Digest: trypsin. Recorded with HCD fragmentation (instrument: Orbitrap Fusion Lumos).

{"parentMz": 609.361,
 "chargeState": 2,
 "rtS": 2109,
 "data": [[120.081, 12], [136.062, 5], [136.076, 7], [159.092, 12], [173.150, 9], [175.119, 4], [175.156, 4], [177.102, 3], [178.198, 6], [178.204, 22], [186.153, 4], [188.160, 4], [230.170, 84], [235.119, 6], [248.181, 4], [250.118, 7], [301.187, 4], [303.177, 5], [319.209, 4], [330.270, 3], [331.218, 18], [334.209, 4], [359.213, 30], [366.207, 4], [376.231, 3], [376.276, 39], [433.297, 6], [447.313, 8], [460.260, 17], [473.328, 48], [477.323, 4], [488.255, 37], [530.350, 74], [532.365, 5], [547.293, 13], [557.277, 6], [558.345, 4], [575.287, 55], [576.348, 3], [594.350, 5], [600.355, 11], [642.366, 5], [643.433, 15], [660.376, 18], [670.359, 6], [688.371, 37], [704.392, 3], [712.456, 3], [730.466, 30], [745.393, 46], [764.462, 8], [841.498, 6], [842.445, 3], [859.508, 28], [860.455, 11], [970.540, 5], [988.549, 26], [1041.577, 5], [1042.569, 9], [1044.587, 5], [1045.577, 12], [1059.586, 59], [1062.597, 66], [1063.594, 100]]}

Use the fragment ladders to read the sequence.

In neutral form, the 2+ precursor at m/z 609.361 has a mass of 1216.707 Da.

y fragments, read from the C-terminus, starting with one water and one proton (19.018):
y1 376.276: +357.258 = K(+229.16)
y2 473.328: +97.052 = P
y3 530.350: +57.022 = G
y4 643.433: +113.083 = L/I
y5 730.466: +87.033 = S
y6 859.508: +129.042 = E
Gap from the last y ion to MH+: 358.21 = E with the terminal +229.16

b ladder from the N-terminus, baseline proton = 1.007:
b1 359.213: +358.206 = E with the terminal +229.16
b2 488.255: +129.042 = E
b3 575.287: +87.032 = S
b4 688.371: +113.084 = L/I
b5 745.393: +57.022 = G
b6 842.445: +97.052 = P
Remainder from the last b ion to MH+ minus water: 357.26 = K(+229.16)

Assigned peptide [TMT6plex]-EESLGPK[TMT6plex], theoretical mass 1216.707 Da. Caveat: nothing in these steps tells L from I.

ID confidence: almost certain, 99%
Ions assigned: [(230.170, "cleaved tag"), (331.218, "a(1)"), (359.213, "b(1)"), (376.276, "y(1)"), (460.260, "a(2)"), (473.328, "y(2)"), (488.255, "b(2)"), (530.350, "y(3)"), (547.293, "a(3)"), (557.277, "b(3)-18"), (575.287, "b(3)"), (600.355, "precursor-18^2"), (643.433, "y(4)"), (660.376, "a(4)"), (670.359, "b(4)-18"), (688.371, "b(4)"), (712.456, "y(5)-18"), (730.466, "y(5)"), (745.393, "b(5)"), (841.498, "y(6)-18"), (842.445, "b(6)"), (859.508, "y(6)")]